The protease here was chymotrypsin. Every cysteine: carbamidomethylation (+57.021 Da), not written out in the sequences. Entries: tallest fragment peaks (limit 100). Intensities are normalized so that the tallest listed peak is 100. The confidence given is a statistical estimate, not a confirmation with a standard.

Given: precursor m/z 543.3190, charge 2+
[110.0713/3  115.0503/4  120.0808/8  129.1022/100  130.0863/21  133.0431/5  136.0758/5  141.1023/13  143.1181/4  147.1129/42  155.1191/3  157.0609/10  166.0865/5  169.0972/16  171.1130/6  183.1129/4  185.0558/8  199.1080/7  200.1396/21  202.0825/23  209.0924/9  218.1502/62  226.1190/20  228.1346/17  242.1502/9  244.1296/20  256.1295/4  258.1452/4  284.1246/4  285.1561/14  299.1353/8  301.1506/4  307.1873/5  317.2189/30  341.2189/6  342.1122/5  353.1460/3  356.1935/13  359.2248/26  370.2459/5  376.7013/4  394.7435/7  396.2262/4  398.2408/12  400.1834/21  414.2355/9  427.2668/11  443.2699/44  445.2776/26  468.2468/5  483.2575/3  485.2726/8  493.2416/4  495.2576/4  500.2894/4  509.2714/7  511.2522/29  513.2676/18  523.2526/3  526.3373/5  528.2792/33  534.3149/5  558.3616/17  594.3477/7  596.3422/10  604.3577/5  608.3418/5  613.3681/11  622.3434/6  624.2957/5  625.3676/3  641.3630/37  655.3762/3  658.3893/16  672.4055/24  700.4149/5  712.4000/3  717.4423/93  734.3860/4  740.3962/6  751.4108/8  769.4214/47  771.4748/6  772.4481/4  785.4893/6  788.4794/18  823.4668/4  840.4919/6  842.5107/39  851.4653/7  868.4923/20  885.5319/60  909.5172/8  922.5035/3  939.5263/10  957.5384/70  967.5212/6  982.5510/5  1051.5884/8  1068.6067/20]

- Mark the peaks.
  y1 (147.1129) | y2 (218.1502) | y3 (317.2189) | y4 (445.2776) | y5 (558.3616) | y6 (672.4055) | y7 (785.4893) | y8 (842.5107) | y9 (957.5384) | b2 (244.1296) | b3 (301.1506) | b4 (414.2355) | b5 (528.2792) | b6 (641.3630) | b7 (769.4214) | b8 (868.4923) | b9 (939.5263) | y1-H2O (129.1022) | y1-NH3 (130.0863) | y2-H2O (200.1396) | y4-H2O (427.2668) | y6-NH3 (655.3762) | b2-H2O (226.1190) | b3-NH3 (284.1246) | b4-H2O (396.2262) | b5-NH3 (511.2522) | b5-NH3++ (256.1295) | b7-H2O (751.4108) | b7-NH3++ (376.7013) | b8-NH3 (851.4653) | b9-NH3 (922.5035) | a6 (613.3681) | a8 (840.4919) | prec-H2O++ (534.3149) | GL-CO internal (143.1181) | GL internal (171.1130) | LN internal (228.1346) | IQ internal (242.1502) | GLN internal (285.1561) | LNI internal (341.2189) | NIQ internal (356.1935) | GLNI internal (398.2408) | DGLN internal (400.1834)

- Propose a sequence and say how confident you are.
  KDGLNIQVAK
Confidence in the match: 0.99
Close rivals: n/a

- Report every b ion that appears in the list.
  b2, b3, b4, b5, b6, b7, b8 and b9.

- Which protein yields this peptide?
  Probable rRNA-processing protein EBP2 homolog (C18A3.3, Q09958), residues 72 to 81.

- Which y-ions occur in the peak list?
  y1, y2, y3, y4, y5, y6, y7, y8 and y9.

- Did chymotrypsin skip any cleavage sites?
  1 altogether: after L4.